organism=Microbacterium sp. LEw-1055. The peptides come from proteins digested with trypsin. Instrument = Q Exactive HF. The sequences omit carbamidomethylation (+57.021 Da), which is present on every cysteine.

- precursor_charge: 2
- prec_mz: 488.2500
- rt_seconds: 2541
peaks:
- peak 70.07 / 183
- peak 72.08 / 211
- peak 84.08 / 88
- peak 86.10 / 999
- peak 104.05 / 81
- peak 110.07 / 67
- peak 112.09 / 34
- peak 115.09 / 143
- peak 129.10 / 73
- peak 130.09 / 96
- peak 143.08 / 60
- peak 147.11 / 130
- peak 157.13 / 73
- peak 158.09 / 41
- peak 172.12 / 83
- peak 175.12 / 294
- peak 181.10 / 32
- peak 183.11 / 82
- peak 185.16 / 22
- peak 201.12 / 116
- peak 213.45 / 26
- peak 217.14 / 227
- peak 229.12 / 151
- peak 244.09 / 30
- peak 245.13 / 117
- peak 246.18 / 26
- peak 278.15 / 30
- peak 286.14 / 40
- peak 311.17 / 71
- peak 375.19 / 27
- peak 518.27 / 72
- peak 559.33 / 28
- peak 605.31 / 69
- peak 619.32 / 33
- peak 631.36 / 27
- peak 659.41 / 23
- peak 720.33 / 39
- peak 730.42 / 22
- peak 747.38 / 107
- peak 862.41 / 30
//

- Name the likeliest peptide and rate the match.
  LDGAMLAER
Certainty: high, 99%

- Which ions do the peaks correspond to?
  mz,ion
175.12,y1
619.32,y5
747.38,y7
862.41,y8
229.12,b2
286.14,b3
158.09,y1-NH3
201.12,a2
217.14,internal-ML-CO
244.09,internal-DGA
245.13,internal-ML
86.10,immonium L/I
104.05,immonium M
112.09,immonium R-NH3

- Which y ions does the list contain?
  y1, y5, y7 and y8.